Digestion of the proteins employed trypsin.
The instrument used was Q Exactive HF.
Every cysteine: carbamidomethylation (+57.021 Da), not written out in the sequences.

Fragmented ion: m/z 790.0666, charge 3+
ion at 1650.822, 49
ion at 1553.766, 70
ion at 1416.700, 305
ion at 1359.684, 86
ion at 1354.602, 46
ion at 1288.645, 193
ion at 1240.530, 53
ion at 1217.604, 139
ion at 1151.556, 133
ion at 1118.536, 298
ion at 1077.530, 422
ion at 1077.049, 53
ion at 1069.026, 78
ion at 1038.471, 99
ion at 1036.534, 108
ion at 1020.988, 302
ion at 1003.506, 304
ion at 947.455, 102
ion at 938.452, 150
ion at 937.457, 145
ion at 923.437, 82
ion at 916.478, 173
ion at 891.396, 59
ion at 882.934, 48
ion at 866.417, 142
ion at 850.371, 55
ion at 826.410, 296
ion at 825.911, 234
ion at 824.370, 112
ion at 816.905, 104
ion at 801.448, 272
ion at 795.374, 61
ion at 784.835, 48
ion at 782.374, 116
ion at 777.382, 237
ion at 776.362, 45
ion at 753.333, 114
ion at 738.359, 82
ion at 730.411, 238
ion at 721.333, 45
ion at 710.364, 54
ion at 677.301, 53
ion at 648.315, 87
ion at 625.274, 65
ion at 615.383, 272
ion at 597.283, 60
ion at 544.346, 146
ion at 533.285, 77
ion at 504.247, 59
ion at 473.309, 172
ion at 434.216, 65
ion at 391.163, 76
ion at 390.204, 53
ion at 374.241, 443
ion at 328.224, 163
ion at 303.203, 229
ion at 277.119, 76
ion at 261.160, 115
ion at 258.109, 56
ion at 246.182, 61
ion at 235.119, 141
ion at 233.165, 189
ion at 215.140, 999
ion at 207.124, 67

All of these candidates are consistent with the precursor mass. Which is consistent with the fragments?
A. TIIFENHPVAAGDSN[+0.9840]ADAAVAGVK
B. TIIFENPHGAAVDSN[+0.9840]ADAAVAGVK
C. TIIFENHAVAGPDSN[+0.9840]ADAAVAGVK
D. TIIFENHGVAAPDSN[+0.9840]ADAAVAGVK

Choice B (TIIFENPHGAAVDSN[+0.9840]ADAAVAGVK). For the b and y ions, the match counts are 20 for A, 25 for B, 19 for C and 19 for D.

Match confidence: firm
Annotation:
mz,ion
207.124,internal-PH-CO
215.140,b2
233.165,internal-IF-CO
235.119,internal-PH
246.182,y2
258.109,internal-ADA
261.160,internal-IF
277.119,internal-FE
303.203,y3
328.224,b3
374.241,y4
390.204,internal-IFE
391.163,internal-FEN
434.216,internal-PHGAA
473.309,y5
504.247,internal-IFEN
533.285,internal-PHGAAV
544.346,y6
615.383,y7
730.411,y8
777.382,y17(2+)
801.448,y9
816.905,y18-H2O(2+)
825.911,y18(2+)
826.410,y18(2+) isotope
882.934,y19(2+)
916.478,y10
938.452,y20-H2O(2+)
947.455,y20(2+)
1003.506,y11
1020.988,y21(2+)
1069.026,y22-NH3(2+)
1077.530,y22(2+)
1118.536,y12
1217.604,y13
1288.645,y14
1359.684,y15
1416.700,y16
1553.766,y17
1650.822,y18